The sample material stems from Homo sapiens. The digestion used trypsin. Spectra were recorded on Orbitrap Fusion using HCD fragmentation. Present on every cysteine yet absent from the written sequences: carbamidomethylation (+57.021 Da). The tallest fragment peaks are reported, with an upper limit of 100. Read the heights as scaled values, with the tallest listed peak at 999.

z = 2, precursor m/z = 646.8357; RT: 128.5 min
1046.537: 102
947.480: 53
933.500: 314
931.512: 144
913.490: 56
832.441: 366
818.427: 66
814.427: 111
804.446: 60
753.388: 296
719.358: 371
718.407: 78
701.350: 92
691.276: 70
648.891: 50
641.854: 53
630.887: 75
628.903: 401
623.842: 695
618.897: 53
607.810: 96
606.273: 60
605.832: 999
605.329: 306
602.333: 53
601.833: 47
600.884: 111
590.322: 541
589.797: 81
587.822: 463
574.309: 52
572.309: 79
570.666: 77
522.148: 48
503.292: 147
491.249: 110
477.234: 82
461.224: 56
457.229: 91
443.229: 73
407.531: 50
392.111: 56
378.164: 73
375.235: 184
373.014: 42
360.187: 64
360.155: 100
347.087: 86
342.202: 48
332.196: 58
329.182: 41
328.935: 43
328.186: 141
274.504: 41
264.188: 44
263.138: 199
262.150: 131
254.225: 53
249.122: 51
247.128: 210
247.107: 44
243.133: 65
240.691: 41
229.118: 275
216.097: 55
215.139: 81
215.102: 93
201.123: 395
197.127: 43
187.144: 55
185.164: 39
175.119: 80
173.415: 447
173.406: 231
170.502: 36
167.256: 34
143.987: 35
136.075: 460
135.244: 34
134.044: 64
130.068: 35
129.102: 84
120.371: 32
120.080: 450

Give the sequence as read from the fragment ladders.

Precursor record: m/z 646.8357 | charge 2+ | neutral mass 1291.657 Da.

y series | from C-terminus | start H2O + H+ (19.018):
y1 134.044: +115.026 = D
y2 247.128: +113.084 = L/I
y4 461.224: +214.096 = a gap that could be D + V
y5 574.309: +113.085 = L/I
Last y -> MH+ (whole peptide): 718.36 = an unread stretch

b ladder from the N-terminus, baseline proton = 1.007:
b2 215.139: +214.132 = a gap that could be L/I + T
b4 491.249: +276.110 = a gap that could be E + F
b5 590.322: +99.073 = V
b6 719.358: +129.036 = E
b7 832.441: +113.083 = L/I
b8 931.512: +99.071 = V
b9 1046.537: +115.025 = D
MH+ minus water minus the last b ion: 228.12 = a gap that could be D + L/I, or E + V

The steps fix {214.132}{276.110}VELVDLD, where a mass stands for residues that they leave open. I and L are not distinguished.

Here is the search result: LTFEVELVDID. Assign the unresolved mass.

The gap of 214.132 is LT, calculated 214.132.
The gap of 276.110 is FE, calculated 276.111.
Whole peptide: calculated 1291.655 Da, measured 1291.657.

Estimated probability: 0.99
Annotation: 134.044 is y1; 247.128 is y2; 461.224 is y4; 574.309 is y5; 215.139 is b2; 491.249 is b4; 590.322 is b5; 719.358 is b6; 832.441 is b7; 931.512 is b8; 1046.537 is b9; 229.118 is y2-H2O; 197.127 is b2-H2O; 572.309 is b5-H2O; 701.350 is b6-H2O; 814.427 is b7-H2O; 913.490 is b8-H2O; 187.144 is a2; 804.446 is a7; 328.186 is internal LVD; 342.202 is internal VEL; 360.155 is internal TFE-H2O; 378.164 is internal TFE; 457.229 is internal ELVD; 477.234 is internal TFEV; 120.080 is imm. F